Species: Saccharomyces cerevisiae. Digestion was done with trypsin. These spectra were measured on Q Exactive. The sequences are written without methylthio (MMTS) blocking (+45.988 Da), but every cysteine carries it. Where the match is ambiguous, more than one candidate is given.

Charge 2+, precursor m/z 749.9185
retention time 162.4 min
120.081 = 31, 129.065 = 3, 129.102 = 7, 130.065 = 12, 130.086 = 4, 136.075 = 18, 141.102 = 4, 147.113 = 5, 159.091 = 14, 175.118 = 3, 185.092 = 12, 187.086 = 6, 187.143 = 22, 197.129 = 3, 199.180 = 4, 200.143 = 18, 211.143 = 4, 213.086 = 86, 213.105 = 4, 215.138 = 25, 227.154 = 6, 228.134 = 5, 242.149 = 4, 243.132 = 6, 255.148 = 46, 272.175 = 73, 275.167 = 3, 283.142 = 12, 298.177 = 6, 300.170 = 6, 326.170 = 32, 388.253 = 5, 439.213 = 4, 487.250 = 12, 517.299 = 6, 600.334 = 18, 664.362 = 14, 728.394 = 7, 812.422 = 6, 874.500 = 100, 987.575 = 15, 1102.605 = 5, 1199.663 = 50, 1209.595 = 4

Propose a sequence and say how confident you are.
  WLPDIPLFELQK (0.99)

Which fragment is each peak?
120.081 -> imm. F | 129.102 -> y1-H2O | 130.086 -> y1-NH3 | 147.113 -> y1 | 159.091 -> imm. W | 185.092 -> int(PD-CO) | 211.143 -> int(LP) | 213.086 -> int(PD) | 215.138 -> int(EL-CO) | 242.149 -> int(LQ) | 243.132 -> int(EL) | 272.175 -> a2 | 275.167 -> y2 | 300.170 -> b2 | 326.170 -> int(LPD) | 388.253 -> y3 | 487.250 -> int(PLFE) | 517.299 -> y4 | 600.334 -> y10^2+ | 664.362 -> y5 | 728.394 -> int(PLFELQ) | 874.500 -> y7 | 987.575 -> y8 | 1102.605 -> y9 | 1199.663 -> y10